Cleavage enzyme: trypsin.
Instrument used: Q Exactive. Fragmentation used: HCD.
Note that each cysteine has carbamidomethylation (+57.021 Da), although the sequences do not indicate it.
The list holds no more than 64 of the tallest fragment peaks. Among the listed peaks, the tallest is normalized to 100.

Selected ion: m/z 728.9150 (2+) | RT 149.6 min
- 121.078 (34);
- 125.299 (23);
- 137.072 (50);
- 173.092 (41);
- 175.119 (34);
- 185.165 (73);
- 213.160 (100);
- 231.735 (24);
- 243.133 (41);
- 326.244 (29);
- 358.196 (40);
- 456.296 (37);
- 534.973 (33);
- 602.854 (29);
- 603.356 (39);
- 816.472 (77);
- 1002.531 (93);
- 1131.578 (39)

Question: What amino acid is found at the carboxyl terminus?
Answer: R, that is, arginine.

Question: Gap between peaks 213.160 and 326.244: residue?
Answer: The separation is 113.084, consistent with leucine or isoleucine (L/I) at residue mass 113.084.

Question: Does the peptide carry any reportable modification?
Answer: No, there is none to report.

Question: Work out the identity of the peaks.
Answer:
  175.119 y1 +R
  456.296 y4 +PIA
  603.356 y5 +F
  816.472 y8 +GGV
  1002.531 y10 +GE
  1131.578 y11 +E
  213.160 b2 +LV
  326.244 b3 +I
  185.165 a2
  243.133 int IE

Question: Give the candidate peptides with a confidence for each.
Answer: LVIEGEGGVFPIAR (0.99)